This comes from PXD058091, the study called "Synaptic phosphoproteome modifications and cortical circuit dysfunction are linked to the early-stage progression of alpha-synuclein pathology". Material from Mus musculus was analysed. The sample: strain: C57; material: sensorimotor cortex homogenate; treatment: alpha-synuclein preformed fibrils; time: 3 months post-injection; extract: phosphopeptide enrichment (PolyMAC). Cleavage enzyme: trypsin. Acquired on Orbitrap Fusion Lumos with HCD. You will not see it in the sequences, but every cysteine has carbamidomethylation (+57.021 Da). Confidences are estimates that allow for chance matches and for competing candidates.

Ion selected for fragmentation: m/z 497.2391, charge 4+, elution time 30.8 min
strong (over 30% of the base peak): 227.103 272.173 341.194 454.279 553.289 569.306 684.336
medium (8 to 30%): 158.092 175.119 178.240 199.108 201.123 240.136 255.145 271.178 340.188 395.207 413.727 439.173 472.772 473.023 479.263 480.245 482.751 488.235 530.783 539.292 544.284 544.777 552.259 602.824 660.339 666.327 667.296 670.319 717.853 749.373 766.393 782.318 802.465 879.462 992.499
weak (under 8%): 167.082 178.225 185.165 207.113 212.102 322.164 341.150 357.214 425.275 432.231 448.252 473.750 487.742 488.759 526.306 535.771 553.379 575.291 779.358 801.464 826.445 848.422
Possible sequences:
#1 KEHKENPELVDDLS(+79.97)PR (99%)
PTMs: phosphorylation on S14
Monoisotopic mass: 1984.9255 Da
Mass error: +0.9 ppm
Matched intensity: 66%
Bonds covered: 10 of 15
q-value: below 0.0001
Protein match: Protein piccolo (Pclo, Q9QYX7)
Protein positions: 1426-1441
Taxon: Mus musculus
Neutral mass: 1984.927 Da
Annotated peaks: 158.092 y1-NH3, 175.119 y1, 199.108 internal PE-CO, 227.103 internal PE, 240.136 b2-H2O, 255.145 y2-NH3, 272.173 y2, 340.188 internal PEL, 341.150 internal ENP, 341.194 y3-H3PO4, 395.207 b3, 432.231 b7++, 439.173 y3, 454.279 y4-H3PO4, 487.742 b8-H2O++, 488.235 b8-NH3++, 544.284 b9-H2O++, 544.777 b9-NH3++, 552.259 y4, 553.289 b9++, 569.306 y5-H3PO4, 602.824 b10++, 660.339 b11++, 684.336 y6-H3PO4, 717.853 b12++, 766.393 b6, 782.318 y6